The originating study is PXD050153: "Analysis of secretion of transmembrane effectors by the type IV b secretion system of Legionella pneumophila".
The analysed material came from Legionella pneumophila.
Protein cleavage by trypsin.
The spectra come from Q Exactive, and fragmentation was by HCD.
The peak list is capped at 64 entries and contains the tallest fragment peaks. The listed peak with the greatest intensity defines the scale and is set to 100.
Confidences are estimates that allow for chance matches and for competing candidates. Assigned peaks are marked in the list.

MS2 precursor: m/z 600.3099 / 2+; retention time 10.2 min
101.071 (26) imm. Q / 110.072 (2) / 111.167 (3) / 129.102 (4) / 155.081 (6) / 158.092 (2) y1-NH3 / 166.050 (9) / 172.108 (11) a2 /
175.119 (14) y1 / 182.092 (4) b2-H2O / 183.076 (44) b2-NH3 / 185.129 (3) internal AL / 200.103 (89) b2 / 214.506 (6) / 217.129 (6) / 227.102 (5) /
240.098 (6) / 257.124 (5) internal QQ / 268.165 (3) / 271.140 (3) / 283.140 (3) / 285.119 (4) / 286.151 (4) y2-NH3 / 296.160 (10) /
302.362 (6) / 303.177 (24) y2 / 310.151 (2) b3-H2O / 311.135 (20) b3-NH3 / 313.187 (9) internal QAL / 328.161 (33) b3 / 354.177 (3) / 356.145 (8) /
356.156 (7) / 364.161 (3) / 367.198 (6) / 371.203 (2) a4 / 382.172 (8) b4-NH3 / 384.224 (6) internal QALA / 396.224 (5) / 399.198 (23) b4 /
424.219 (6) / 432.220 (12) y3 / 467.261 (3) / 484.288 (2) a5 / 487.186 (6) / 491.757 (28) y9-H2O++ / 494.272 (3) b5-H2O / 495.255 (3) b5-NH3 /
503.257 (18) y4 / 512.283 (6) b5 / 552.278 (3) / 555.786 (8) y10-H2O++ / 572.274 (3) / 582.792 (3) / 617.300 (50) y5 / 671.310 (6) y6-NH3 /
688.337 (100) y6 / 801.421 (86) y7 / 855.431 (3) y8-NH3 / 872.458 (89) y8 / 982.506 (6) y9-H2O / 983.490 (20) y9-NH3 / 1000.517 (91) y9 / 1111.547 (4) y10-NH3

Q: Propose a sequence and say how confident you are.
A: AQQALANAEQR
Match confidence: 99%

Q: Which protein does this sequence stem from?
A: Large ribosomal subunit protein bL9 (rplI, Q5ZV51), residues 58 to 68.

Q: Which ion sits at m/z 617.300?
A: The m/z 617.300 peak is y5, meaning the last 5 residues (NAEQR), charge 1+.